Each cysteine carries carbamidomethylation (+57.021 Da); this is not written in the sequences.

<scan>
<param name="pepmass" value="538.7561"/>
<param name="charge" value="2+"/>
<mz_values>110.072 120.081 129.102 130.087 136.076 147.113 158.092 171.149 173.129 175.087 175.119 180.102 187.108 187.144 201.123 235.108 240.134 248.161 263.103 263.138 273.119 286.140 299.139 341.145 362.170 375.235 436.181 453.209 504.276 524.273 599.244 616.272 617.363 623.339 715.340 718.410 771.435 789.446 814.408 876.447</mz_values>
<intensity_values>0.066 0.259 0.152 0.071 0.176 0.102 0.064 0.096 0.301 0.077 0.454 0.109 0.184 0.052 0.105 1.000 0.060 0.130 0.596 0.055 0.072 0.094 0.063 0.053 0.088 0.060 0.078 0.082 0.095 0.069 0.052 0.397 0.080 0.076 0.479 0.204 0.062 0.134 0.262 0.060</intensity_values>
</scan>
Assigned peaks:
175.119 y1 +R
453.209 y3 +YD
616.272 y4 +Y
715.340 y5 +V
814.408 y6 +V
263.103 b2 +DF
362.170 b3 +V
158.092 y1-NH3
273.119 y2-NH3
436.181 y3-NH3
599.244 y4-NH3
235.108 a2
263.138 int. VY
120.081 immonium F
136.076 immonium Y
First choice: DFVVYYDR (prob. 99%)
Chemical formula: C51H69N11O15
Backbone bonds with an ion: 5 of 7
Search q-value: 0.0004
Source protein: Importin-5 (LOC118262844, A0A2H1V8C6)

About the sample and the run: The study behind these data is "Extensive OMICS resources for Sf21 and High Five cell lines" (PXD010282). The study covers Spodoptera frugiperda and Trichoplusia ni. Sample conditions: strain: Sf21; material: cells; extract: tryptic peptides, high pH reversed-phase prefractionated; method: MaxQuant Andromeda peak list, HCD FTMS. The proteins underwent trypsin digestion. Fragment peaks have been charge-reduced to 1+ wherever their charge could be determined.